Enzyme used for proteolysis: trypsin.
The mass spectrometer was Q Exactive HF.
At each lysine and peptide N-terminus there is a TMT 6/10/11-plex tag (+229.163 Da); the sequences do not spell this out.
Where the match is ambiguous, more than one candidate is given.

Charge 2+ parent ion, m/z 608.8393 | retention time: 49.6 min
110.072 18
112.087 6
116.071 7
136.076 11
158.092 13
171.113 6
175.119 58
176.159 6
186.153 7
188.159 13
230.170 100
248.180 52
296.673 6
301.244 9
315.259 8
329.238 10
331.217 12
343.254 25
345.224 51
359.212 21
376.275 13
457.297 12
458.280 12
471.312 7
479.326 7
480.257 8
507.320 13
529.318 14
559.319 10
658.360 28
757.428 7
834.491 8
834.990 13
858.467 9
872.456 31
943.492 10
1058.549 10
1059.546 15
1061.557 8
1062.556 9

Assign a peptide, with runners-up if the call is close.
EVAEVDAVR
Match probability: 99%

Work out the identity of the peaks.
  112.087 imm R-NH3
  158.092 y(1)-NH3
  171.113 internal VA
  175.119 y(1)
  230.170 intact tag
  331.217 a(1)
  345.224 y(3)
  359.212 b(1)
  458.280 b(2)
  529.318 b(3)
  559.319 y(5)
  658.360 b(4)
  757.428 b(5)
  858.467 y(8)
  872.456 b(6)
  943.492 b(7)